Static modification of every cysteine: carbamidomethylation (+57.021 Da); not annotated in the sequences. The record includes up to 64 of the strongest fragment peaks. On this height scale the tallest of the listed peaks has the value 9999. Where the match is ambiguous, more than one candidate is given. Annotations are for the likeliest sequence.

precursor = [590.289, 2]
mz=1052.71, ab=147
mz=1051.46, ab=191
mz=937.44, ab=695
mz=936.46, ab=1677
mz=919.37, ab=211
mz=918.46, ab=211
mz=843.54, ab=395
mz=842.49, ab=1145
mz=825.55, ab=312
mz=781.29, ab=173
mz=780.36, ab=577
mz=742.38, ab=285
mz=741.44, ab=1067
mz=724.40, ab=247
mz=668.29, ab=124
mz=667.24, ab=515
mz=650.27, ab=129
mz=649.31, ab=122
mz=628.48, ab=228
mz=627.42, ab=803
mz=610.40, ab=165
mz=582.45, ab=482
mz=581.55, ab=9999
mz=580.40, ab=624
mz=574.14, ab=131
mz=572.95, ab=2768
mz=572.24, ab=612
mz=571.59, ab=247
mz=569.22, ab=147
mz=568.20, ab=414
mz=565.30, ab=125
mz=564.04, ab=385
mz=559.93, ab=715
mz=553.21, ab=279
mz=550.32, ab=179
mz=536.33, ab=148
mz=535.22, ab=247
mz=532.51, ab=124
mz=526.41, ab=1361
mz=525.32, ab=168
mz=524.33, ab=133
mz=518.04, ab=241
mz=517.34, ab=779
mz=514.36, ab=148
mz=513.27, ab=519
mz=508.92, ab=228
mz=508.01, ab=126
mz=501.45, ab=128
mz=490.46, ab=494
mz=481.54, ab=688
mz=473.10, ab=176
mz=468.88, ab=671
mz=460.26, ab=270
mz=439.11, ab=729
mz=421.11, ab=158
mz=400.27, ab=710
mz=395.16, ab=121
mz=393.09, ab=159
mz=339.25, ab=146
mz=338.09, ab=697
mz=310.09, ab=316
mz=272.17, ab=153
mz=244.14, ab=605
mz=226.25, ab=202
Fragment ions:
244.14,y2 +PK
400.27,y3 +R
513.27,y4 +L
627.42,y5 +N
741.44,y6 +N
842.49,y7 +T
490.46,y8^2 +H
338.09,b3 +[Ammonia-loss]-CGH
439.11,b4 +T
553.21,b5 +N
667.24,b6 +N
780.36,b7 +L
936.46,b8 +R
226.25,y2-H2O
724.40,y6-NH3
825.55,y7-NH3
535.22,b5-H2O
918.46,b8-H2O
310.09,a3
581.55,prec-H2O^2
514.36,y4 13C
628.48,y5 13C
668.29,b6 13C
742.38,y6 13C
781.29,b7 13C
843.54,y7 13C
937.44,b8 13C
Top hit: [Ammonia-loss]-CGHTNNLRPK (prob. 99%)
Chemical formula: C48H78N18O15S
Measured neutral mass: 1178.563 Da
Order not shown by the fragments: C1-G2, P9-K10

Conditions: Sample origin: Mus musculus. Acquisition was done on LTQ Orbitrap Elite. Low-resolution MS/MS; allow 0.5 m/z on fragment masses.